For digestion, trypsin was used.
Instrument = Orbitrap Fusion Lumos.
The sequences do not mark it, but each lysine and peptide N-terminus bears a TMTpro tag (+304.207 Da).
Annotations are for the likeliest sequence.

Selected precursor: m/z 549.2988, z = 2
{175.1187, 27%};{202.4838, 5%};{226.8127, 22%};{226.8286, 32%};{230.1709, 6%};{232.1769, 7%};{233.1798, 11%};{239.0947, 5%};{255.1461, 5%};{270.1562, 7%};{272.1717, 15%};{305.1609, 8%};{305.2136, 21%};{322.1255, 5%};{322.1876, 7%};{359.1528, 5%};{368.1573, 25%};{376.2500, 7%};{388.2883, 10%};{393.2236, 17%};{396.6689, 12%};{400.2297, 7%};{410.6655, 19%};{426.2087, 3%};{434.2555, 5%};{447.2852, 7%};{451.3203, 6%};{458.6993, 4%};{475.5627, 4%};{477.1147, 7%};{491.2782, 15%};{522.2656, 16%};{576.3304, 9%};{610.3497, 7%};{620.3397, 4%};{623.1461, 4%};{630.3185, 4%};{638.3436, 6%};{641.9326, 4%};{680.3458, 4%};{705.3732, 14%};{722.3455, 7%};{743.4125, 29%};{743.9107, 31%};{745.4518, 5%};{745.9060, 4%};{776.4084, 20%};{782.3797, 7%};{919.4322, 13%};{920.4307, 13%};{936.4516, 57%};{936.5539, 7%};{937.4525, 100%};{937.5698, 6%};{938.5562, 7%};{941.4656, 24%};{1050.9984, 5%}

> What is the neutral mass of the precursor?
The expression (m/z − 1.00728) × 2 evaluates to 1096.583 Da.

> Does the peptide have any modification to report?
The answer is no.

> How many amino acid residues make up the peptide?
A total of 7 residues.

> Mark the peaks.
175.1187: y1 +R | 322.1876: y2 +F | 393.2236: y3 +A | 522.2656: y4 +E | 722.3455: y6 +AE | 376.2500: b1 +A | 447.2852: b2 +A | 576.3304: b3 +E | 705.3732: b4 +E | 776.4084: b5 +A | 305.1609: y2-NH3 | 305.2136: intact tag

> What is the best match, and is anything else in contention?
AAEEAFR
Confidence in the match: 99%